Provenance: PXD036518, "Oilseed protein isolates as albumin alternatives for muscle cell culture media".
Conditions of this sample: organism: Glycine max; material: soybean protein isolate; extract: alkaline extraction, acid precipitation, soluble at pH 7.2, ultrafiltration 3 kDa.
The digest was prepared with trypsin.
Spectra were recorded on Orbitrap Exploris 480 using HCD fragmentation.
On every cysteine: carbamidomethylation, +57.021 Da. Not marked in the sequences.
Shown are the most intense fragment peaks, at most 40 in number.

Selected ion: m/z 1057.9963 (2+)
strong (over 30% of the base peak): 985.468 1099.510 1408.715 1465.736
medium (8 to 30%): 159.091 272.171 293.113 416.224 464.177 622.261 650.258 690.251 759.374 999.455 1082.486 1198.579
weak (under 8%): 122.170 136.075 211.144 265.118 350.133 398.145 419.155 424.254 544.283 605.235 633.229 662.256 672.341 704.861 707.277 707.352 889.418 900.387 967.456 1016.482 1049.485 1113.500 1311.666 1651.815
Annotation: [(272.171, "y2 +PR"), (416.224, "y4 +GS"), (544.283, "y5 +Q"), (672.341, "y6 +Q"), (759.374, "y7 +S"), (985.468, "y9 +PE"), (1099.510, "y10 +N"), (1198.579, "y11 +V"), (1311.666, "y12 +L"), (1408.715, "y13 +P"), (704.861, "y13++"), (1465.736, "y14 +G"), (1651.815, "y15 +W"), (293.113, "b2 +YE"), (350.133, "b3 +G"), (464.177, "b4 +N"), (650.258, "b5 +W"), (707.277, "b6 +G"), (1016.482, "b9 +PLV"), (967.456, "y9-H2O"), (1082.486, "y10-NH3"), (633.229, "b5-NH3"), (690.251, "b6-NH3"), (900.387, "b8-NH3"), (999.455, "b9-NH3"), (1113.500, "b10-NH3"), (265.118, "a2"), (622.261, "a5"), (1049.485, "parent-NH3++"), (211.144, "int(PL)"), (424.254, "int(PLVN)"), (136.075, "imm. Y"), (159.091, "imm. W")]
First choice: YEGNWGPLVNPESQQGSPR
Est. probability: 99%
Other possibilities: none in contention
Molecular formula: C92H135N27O31
Monoisotopic mass: 2113.9817 Da
Mass error: -1.7 ppm
Explained intensity: 95%
Bond coverage: 14 of 18
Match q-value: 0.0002
From protein: Glycinin G4 (GY4, P02858)
Neutral mass: 2113.978 Da
Residues the ladder does not order: Y1-E2, P11-E12, G16-S17, P18-R19